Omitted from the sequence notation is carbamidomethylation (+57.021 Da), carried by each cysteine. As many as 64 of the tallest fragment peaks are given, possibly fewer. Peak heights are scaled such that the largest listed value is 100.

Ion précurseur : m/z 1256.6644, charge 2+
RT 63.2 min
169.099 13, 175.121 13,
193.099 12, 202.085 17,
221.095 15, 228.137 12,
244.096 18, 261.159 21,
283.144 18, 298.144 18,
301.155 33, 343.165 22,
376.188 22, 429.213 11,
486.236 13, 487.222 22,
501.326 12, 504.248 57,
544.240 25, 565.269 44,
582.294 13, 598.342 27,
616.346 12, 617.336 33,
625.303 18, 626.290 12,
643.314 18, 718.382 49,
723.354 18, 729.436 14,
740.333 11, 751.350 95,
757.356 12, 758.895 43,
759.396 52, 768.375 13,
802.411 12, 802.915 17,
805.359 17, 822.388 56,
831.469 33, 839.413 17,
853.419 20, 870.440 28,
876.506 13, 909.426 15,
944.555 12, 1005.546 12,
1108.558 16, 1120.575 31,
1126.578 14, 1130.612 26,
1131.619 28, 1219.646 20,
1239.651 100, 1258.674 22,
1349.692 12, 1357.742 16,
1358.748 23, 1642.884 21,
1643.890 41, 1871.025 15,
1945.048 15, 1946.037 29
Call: NSVQDVNIGDIVQGEILTIQDNK
How sure: near certain, 99%
Chemical formula: C106H178N30O40
Theoretical neutral mass: 2511.2817 Da
Precursor error: +13.0 ppm
Explained intensity: 42%
Bonds covered: 17 of 22
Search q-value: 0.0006
From protein: 30S ribosomal protein S1 (rpsA, A0AAW9K3U8)
Protein positions: 16-38
Protein's organism: Carnobacterium maltaromaticum
Precursor neutral mass: 2511.314 Da
Cleavage: one end was not made by the enzyme
Ions assigned:
- y(2), 261.16
- y(3), 376.19
- y(4), 504.25
- y(5), 617.34
- y(6), 718.38
- y(7), 831.47
- y(8), 944.56
- y(10), 1130.61
- y(11), 1258.67
- y(12), 1357.74
- y(15), 1642.88
- b(2), 202.09
- b(3), 301.16
- b(4), 429.21
- b(5), 544.24
- b(6), 643.31
- b(7), 757.36
- b(8), 870.44
- y(4)-H2O, 486.24
- y(4)-NH3, 487.22
- b(3)-H2O, 283.14
- b(6)-H2O, 625.30
- b(6)-NH3, 626.29
- b(7)-NH3, 740.33
- b(8)-NH3, 853.42
- int VQD, 343.17
- y(10) isotope, 1131.62
- y(12) isotope, 1358.75

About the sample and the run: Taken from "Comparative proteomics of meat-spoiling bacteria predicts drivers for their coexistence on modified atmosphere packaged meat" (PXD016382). Experimental condition: material: bacterial cells; medium: meat simulation medium; time: exponential growth phase. Digestion protease: trypsin. Acquisition details: instrument Q Exactive HF-X, fragmentation HCD.